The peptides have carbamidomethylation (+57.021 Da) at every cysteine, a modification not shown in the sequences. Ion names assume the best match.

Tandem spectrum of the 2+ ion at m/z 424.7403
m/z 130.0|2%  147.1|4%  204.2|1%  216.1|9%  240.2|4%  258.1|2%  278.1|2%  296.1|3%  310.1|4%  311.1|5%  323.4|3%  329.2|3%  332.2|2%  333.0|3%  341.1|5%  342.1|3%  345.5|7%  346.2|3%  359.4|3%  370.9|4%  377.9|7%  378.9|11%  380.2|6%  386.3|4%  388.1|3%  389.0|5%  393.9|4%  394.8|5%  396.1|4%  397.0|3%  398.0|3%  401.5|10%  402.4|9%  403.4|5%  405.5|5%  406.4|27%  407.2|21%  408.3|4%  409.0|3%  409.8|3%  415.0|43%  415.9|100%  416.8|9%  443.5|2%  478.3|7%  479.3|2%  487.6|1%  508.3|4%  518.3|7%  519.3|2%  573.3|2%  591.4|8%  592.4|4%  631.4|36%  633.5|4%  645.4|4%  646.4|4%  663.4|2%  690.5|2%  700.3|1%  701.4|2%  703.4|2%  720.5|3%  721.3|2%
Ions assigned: y1 at 147.1, y2 at 204.2, b3-H2O at 240.2, y3 at 341.1, precursor-H2O++ at 415.9, y4 at 478.3, y4 iso1 at 479.3, b5 at 508.3, y5 at 591.4, y5 iso1 at 592.4, b6 at 645.4, y6 at 690.5
Match: GTVLHHGK
Confidence: 99%
Theoretical neutral mass: 847.4664 Da
Error: -0.5 ppm
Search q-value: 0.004
Protein match: HAD hydrolase, IIB family protein (TS59_0086, A0AAE2EHU3)
Neutral mass: 847.466 Da
Termini: one end was not made by the enzyme
Residues the ladder does not order: G1-T2

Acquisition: The study covers Mycoplasmoides genitalium G37 and Mycoplasma mycoides subsp. capri str. GM12. The digestion used trypsin. Which instrument? LTQ Orbitrap Velos Pro. Fragment masses are of low resolution, good to about 0.5 m/z.